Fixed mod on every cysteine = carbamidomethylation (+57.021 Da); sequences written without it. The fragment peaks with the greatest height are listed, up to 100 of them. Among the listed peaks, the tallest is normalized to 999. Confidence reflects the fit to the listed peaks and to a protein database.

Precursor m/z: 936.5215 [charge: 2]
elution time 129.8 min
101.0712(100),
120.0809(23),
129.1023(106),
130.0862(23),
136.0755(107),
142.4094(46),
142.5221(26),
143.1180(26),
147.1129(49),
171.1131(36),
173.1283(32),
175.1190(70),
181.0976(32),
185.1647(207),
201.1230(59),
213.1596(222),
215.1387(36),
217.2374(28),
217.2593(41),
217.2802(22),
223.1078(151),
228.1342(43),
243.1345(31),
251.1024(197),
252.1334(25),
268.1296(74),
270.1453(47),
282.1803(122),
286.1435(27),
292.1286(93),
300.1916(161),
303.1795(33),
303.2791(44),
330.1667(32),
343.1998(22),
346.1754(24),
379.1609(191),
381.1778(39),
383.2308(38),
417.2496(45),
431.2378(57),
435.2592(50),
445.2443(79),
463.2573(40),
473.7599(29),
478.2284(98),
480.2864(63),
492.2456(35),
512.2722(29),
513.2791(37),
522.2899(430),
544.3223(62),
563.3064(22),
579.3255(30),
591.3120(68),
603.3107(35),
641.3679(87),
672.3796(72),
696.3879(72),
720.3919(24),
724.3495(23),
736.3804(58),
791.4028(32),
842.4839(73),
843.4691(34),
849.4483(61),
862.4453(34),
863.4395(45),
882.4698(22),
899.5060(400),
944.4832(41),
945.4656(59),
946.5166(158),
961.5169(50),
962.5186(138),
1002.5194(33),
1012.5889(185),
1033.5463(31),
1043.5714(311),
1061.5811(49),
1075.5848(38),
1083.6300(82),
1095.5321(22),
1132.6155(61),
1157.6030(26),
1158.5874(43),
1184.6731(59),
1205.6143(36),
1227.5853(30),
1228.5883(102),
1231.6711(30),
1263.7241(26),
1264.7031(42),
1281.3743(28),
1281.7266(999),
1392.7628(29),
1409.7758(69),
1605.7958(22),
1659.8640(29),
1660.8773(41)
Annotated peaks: {"y1": 175.1190, "y2": 303.1795, "y3": 431.2378, "y4": 544.3223, "y5": 672.3796, "y7": 842.4839, "y8": 899.5060, "y9": 1012.5889, "y10": 1083.6300, "y11": 1184.6731, "y12": 1281.7266, "y12++": 641.3679, "y13": 1409.7758, "b2": 213.1596, "b3": 300.1916, "b4": 463.2573, "b5": 591.3120, "y12-H2O": 1263.7241, "y12-NH3": 1264.7031, "y13-NH3": 1392.7628, "y13-H2O++": 696.3879, "b3-H2O": 282.1803, "b4-H2O": 445.2443, "a2": 185.1647, "a4": 435.2592, "LG-CO internal": 143.1180, "LG internal": 171.1131, "IS-CO internal": 173.1283, "IS internal": 201.1230, "SY-CO internal": 223.1078, "LGG internal": 228.1342, "SY internal": 251.1024, "PTA-H2O internal": 252.1334, "PTA internal": 270.1453, "YQ internal": 292.1286, "TALG internal": 343.1998, "SYQ internal": 379.1609, "PTAL internal": 383.2308, "ISYQ internal": 492.2456, "imm. Q": 101.0712, "imm. Y": 136.0755}
Proposed sequence: VISYQPTALGGLQLQQR, probability 0.99
Molecular formula: C83H138N24O25
Calculated mass: 1871.0265 Da
Share of listed intensity explained: 59%
Source protein: Tenascin-R (TNR, Q92752)
Position in protein: 356-372
Species: Homo sapiens
Specificity: one end was not made by the enzyme
Order not shown by the fragments: V1-I2, G11-L12

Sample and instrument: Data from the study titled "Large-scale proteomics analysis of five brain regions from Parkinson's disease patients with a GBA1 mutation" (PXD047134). Species: Homo sapiens. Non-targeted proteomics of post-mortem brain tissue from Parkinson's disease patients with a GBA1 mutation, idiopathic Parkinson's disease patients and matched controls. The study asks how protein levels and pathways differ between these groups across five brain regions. Recorded for this sample: material: brain tissue; clinical group: idiopathic Parkinson's disease. The peptides come from proteins digested with trypsin. The measurements used Q Exactive HF as the mass spectrometer and HCD for fragmentation.